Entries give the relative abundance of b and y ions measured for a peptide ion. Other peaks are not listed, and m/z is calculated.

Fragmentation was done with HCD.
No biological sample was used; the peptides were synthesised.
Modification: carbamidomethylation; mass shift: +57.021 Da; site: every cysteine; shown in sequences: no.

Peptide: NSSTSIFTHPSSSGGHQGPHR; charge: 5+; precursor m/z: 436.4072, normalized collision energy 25
175.119 58 y1
202.082 50 b2
289.114 16 b3
297.659 12 y5++
366.188 20 y6++
394.699 12 y7++
401.859 143 y12+++
409.231 23 y3
423.210 38 y8++
447.545 212 y13+++
466.252 97 y4
466.726 37 y9++
477.194 25 b5
481.228 187 y14+++
510.242 48 y10++
530.250 999 y15+++
553.758 62 y11++
567.945 223 y16+++
594.311 58 y5
596.956 230 y17+++
602.284 580 y12++
630.638 40 y18+++
670.814 58 y13++
721.338 33 y14++
794.872 26 y15++

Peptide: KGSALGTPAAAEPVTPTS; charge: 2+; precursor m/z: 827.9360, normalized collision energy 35
106.050 6 y1
186.124 13 b2
207.098 215 y2
273.156 7 b3
304.150 999 y3
344.193 25 b4
392.222 26 b9++
405.198 267 y4
427.740 46 b10++
457.277 79 b5
463.259 35 b11++
514.298 43 b6
527.780 17 b12++
576.306 11 b13++
601.319 112 y6
615.346 227 b7
712.399 12 b8
783.436 98 b9
854.473 131 b10
925.510 154 b11
1054.553 419 b12
1151.605 16 b13
1250.674 57 b14
1351.722 67 b15

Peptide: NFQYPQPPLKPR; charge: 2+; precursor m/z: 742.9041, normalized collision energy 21
272.172 205 y2
390.177 500 b3
466.787 114 y8++
553.241 317 b4
612.348 113 y10++
685.883 108 y11++
707.456 350 y6
932.568 999 y8
1095.631 379 y9
1213.636 98 b10

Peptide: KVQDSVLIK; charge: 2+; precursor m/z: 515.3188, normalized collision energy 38
147.113 999 y1
228.171 108 b2
260.197 512 y2
279.648 20 b5++
356.229 90 b3
373.281 340 y3
471.256 157 b4
472.349 66 y4
558.288 167 b5
559.381 156 y5
657.357 481 b6
674.408 124 y6
770.441 250 b7
802.467 216 y7
883.525 27 b8
901.535 158 y8

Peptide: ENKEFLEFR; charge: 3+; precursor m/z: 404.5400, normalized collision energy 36
161.597 9 y2++
175.119 472 y1
226.119 134 y3++
244.093 9 b2
322.187 999 y2
372.188 38 b3
451.230 879 y3
501.230 128 b4
519.251 16 b8++
564.314 270 y4
648.299 25 b5
711.382 91 y5
840.425 58 y6

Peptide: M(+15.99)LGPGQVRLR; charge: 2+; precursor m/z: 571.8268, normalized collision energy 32
175.119 999 y1
261.127 477 b2
288.203 96 y2
318.148 235 b3
413.256 478 y7++
441.767 696 y8++
444.304 57 y3
498.309 386 y9++
825.505 217 y7
882.527 388 y8

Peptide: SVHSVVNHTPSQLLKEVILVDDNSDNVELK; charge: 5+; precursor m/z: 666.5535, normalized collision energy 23
147.113 186 y1
187.108 37 b2
260.197 189 y2
324.167 57 b3
389.239 185 y3
402.709 82 y7++
411.199 14 b4
430.722 43 b8++
459.730 116 y8++
481.246 270 b9++
488.308 81 y4
510.267 16 b5
517.243 68 y9++
543.302 14 b15+++
573.289 11 b11++
574.757 83 y10++
586.316 63 b16+++
602.351 179 y5
619.339 297 b17+++
624.291 38 y11++
637.318 73 b12++
657.034 868 b18+++
693.860 142 b13++
694.728 999 b19+++
717.378 387 y6
723.378 14 b7
727.751 266 b20+++
750.402 190 b14++
766.094 154 b21+++
804.410 475 y7
814.449 42 b15++
842.450 48 b23+++
860.437 23 b8
871.461 23 b24+++
878.971 52 b16++
918.453 119 y8
928.505 91 b17++
947.817 18 b26+++
961.485 28 b9
985.047 137 b18++
1033.480 72 y9
1041.589 87 b19++
1091.123 25 b20++
1148.507 133 y10
1247.575 16 y11

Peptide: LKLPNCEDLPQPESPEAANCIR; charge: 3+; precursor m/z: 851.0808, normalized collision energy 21
175.119 56 y1
242.186 72 b2
355.270 36 b3
465.727 275 y8++
509.243 142 y9++
542.279 21 b9++
562.277 39 y4
590.805 50 b10++
622.290 999 y11++
633.314 66 y5
654.834 287 b11++
703.361 37 b12++
704.351 92 y6
734.846 479 y13++
767.882 129 b13++
791.388 53 y14++
811.398 216 b14++
833.393 127 y7
848.902 30 y15++
930.446 517 y8
970.466 41 b8
1017.478 253 y9
1052.504 40 b19++
1083.550 387 b9
1098.986 49 y19++
1146.521 41 y10
1155.528 62 y20++
1243.574 492 y11
1308.662 464 b11
1621.789 44 b14

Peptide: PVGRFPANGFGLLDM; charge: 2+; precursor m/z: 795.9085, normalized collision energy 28
150.058 131 y1
197.128 134 b2
265.085 274 y2
378.169 188 y3
410.251 135 b4
420.230 61 b8++
448.741 53 b9++
491.253 38 y4
522.275 151 b10++
548.275 57 y5
550.785 814 b11++
557.319 240 b5
607.327 870 b12++
654.372 40 b6
663.870 323 b13++
695.343 45 y6
721.383 999 b14++
725.409 147 b7
752.365 77 y7
839.452 194 b8
896.474 140 b9
1034.498 111 y10
1043.542 370 b10
1100.564 348 b11
1181.566 40 y11
1213.648 439 b12
1326.732 125 b13
1394.688 166 y13
1441.759 42 b14

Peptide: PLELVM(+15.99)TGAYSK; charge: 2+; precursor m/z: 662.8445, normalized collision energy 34
147.113 307 y1
211.144 999 b2
234.145 275 y2
340.187 842 b3
397.208 254 y3
453.271 367 b4
468.245 65 y4
525.267 202 y5
552.339 90 b5
614.318 37 y11++
626.314 301 y6
773.350 270 y7
872.418 230 y8
985.502 203 y9
1114.545 294 y10
1227.629 122 y11

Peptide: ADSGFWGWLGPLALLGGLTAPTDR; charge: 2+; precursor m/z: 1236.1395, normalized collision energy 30
175.119 311 y1
478.193 90 b5
488.246 632 y4
559.283 133 y5
660.331 225 y6
721.294 221 b7
830.437 220 y8
887.458 592 y9
907.373 122 b8
1000.542 381 y10
1020.457 121 b9
1113.626 354 y11
1184.663 220 y12
1394.800 566 y14
1451.822 999 y15
1564.906 368 y16

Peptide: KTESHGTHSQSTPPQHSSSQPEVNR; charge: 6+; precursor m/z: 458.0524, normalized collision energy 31
175.119 258 y1
289.162 343 y2
307.666 485 y5++
388.230 999 y3
427.865 81 b12+++
439.709 113 b8++
483.225 123 b9++
517.273 339 y4
547.255 167 b10++
580.940 86 b16+++
590.771 232 b11++
614.326 476 y5
641.295 195 b12++
667.972 265 b19+++
668.316 139 y18+++
738.347 166 b14++
802.377 93 b15++

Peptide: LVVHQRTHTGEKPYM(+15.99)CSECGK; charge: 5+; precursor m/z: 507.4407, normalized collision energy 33
147.113 340 y1
204.134 498 y2
213.160 555 b2
364.165 752 y3
370.639 75 y6++
417.751 56 b7++
493.208 378 y4
495.276 120 b13+++
580.240 445 y5
629.836 88 b11++
652.950 110 y16+++
695.636 999 y17+++
731.294 202 y12++
740.270 593 y6
741.323 816 y18+++
774.346 110 y19+++
781.818 277 y13++
887.306 107 y7
1147.422 173 y9